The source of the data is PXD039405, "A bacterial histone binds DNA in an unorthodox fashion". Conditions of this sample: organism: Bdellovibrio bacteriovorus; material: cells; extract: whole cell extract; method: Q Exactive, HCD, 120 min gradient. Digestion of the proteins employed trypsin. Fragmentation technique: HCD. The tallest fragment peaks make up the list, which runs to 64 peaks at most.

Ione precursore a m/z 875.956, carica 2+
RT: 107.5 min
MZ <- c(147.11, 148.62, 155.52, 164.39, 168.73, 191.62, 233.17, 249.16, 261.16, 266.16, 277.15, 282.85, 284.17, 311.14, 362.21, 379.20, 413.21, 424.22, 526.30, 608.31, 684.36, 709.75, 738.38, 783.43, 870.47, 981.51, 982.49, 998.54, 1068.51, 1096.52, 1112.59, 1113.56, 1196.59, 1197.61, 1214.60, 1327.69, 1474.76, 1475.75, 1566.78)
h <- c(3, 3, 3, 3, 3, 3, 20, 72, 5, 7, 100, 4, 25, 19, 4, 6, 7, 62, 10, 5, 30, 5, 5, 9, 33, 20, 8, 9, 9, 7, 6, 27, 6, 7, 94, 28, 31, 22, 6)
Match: IYFITDQSVSALEHK
P(correct): 0.99
Other contenders: none
PTMs: none; Molecular formula: C80H123N19O25; Intensity explained: 88%; Backbone bonds with an ion: 12 of 14; Observed mass: 1749.897 Da
Annotated peaks: 277.15 is b(2); 1214.60 is y(11); 249.16 is a(2); 424.22 is b(3); 870.47 is y(8); 1474.76 is y(13); 684.36 is y(6); 1327.69 is y(12); 1113.56 is y(10); 284.17 is y(2); 981.51 is y(9)-NH3; 233.17 is FI-CO internal; 311.14 is YF internal; 526.30 is y(4); 998.54 is y(9); 783.43 is y(7); 1197.61 is y(11)-H2O iso1; 413.21 is y(3); 266.16 is y(2)-H2O; 1096.52 is y(10)-NH3; 1196.59 is y(11)-H2O; 261.16 is FI internal; 362.21 is FIT internal; 147.11 is y(1)